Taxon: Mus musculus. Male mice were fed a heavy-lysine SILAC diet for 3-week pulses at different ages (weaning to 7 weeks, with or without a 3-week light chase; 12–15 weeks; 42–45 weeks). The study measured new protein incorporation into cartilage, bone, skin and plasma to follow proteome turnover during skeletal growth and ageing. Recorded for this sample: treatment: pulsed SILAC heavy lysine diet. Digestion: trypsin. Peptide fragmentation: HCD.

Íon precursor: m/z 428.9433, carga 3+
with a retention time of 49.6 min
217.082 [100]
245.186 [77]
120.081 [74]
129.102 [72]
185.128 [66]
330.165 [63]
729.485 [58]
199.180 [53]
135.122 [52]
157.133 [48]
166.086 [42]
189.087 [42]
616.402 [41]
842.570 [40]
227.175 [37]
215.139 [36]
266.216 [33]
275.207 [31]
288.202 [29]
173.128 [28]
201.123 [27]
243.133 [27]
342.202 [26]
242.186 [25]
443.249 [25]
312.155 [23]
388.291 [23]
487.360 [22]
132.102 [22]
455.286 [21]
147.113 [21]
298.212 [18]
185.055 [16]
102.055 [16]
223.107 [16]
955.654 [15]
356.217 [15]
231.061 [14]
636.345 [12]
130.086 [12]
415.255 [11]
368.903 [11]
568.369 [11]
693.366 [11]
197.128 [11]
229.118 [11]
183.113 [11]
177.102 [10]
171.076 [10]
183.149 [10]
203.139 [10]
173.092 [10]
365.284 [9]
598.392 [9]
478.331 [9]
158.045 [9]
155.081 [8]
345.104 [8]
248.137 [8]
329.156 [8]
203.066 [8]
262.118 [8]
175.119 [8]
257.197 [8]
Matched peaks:
147.113 y1
275.207 y2
388.291 y3
487.360 y4
616.402 y5
729.485 y6
842.570 y7
955.654 y8
478.331 y8²⁺
201.123 b2
330.165 b3
443.249 b4
129.102 y1-H2O
130.086 y1-NH3
257.197 y2-H2O
598.392 y5-H2O
183.113 b2-H2O
312.155 b3-H2O
173.128 a2
415.255 a4
342.202 internal IEV
356.217 internal EII
455.286 internal IIEV
102.055 immonium E
Proposed peptide: ISEIIIEVLKK (99%)
Calculated monoisotopic mass: 1283.8064 Da
Matched intensity: 38%
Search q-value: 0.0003
From protein: Myoglobin (Mb, P04247)
Position in protein: 108-118
Organism: Mus musculus
Observed mass: 1283.808 Da
Termini: one end was not made by the enzyme
Residues the ladder does not order: I1-S2